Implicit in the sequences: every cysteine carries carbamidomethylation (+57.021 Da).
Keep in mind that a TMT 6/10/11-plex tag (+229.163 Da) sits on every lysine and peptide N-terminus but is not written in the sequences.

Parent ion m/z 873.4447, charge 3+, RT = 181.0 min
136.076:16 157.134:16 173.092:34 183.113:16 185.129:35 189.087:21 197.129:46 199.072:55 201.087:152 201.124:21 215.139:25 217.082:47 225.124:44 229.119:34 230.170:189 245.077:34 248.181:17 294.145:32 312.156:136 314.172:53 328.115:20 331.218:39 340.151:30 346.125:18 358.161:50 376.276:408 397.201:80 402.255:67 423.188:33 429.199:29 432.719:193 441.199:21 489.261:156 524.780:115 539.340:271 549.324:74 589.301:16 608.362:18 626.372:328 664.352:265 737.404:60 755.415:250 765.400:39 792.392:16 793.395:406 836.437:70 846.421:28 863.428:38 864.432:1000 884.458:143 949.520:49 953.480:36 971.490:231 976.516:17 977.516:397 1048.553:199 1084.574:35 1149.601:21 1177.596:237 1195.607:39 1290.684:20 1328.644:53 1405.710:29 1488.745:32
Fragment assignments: y1 +K 376.28 | y2 +Y 539.34 | y3 +S 626.37 | y4 +E 755.42 | y5 +E 884.46 | y6 +S 971.49 | y7 +L 1084.57 | y9 +DT[Formyl] 1328.64 | b1 +T 331.22 | b2 +A 402.26 | b3 +F 549.32 | b4 +D 664.35 | b5 +E 793.40 | b6 +A 864.43 | b7 +I 977.52 | b8 +A 1048.55 | b9 +E 1177.60 | b10 +L 1290.68 | b11 +D 1405.71 | y3-H2O 608.36 | y4-H2O 737.40 | y6-H2O 953.48 | y8-H2O 1195.61 | b6-H2O 846.42 | a5 765.40 | a6 836.44 | a7 949.52 | a9 1149.60 | internal AI-CO 157.13 | internal EA-CO 173.09 | internal LS-H2O 183.11 | internal AI 185.13 | internal SE-CO 189.09 | internal SE-H2O 199.07 | internal EA 201.09 | internal LS 201.12 | internal SE 217.08 | internal LD 229.12 | internal DE 245.08 | internal EAI 314.17 | internal SEE-H2O 328.12 | internal ELD-H2O 340.15 | internal SEE 346.13 | internal ELD 358.16 | internal DEAI 429.20 | imm(Y) 136.08 | whole tag 230.17
Candidate: TAFDEAIAELDT[Formyl]LSEESYK
Reliability: high, 90%
PTMs: formylation on T12
Elemental formula: C110[13C]8H182N22[15N]2O42
Theoretical neutral mass: 2617.3053 Da
Share of listed intensity explained: 85%
Bond coverage: 18 of 18
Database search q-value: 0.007
Source protein: 14-3-3 protein zeta/delta (YWHAZ, P63104)
Observed mass: 2617.312 Da

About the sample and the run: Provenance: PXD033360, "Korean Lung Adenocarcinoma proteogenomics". Source species: Homo sapiens. Sample conditions: material: lung tissue; clinical group: never-smoker lung adenocarcinoma without EGFR or ALK alteration; extract: tryptic peptides, high-pH reversed-phase fraction, global proteome; fraction: 22. For digestion, trypsin was used. The fragmentation method was HCD, and the measurements were made on Q Exactive.